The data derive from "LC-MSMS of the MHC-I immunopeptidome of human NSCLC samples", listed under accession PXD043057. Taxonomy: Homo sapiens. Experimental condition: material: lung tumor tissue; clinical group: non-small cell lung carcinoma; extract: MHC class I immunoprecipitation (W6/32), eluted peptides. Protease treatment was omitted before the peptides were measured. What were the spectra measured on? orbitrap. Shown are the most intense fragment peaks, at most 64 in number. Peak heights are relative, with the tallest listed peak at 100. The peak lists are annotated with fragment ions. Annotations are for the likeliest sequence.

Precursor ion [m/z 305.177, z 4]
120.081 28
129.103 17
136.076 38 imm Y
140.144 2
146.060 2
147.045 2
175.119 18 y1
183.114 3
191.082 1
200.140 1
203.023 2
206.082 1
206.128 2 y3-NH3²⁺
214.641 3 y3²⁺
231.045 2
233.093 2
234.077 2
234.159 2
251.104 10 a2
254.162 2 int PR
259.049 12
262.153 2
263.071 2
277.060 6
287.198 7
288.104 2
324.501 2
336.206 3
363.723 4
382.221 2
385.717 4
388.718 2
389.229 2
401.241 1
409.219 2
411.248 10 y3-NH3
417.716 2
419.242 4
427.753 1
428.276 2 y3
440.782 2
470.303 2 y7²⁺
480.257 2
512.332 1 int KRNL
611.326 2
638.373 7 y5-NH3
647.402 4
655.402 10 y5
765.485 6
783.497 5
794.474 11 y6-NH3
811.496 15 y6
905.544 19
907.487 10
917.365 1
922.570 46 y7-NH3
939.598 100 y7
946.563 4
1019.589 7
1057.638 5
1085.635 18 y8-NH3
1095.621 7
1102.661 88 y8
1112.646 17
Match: DYKRNLPRR [near certain]
PTMs: none
Formula: C52H88N20O14
Calculated mass: 1216.6789 Da
Intensity explained: 63%
Bond coverage: 6 of 8
Protein match: NADH dehydrogenase [ubiquinone] 1 alpha subcomplex subunit 13 (NDUFA13, Q9P0J0)
Taxon: Homo sapiens
Observed mass: 1216.679 Da
Residues the ladder does not order: N5-L6, P7-R8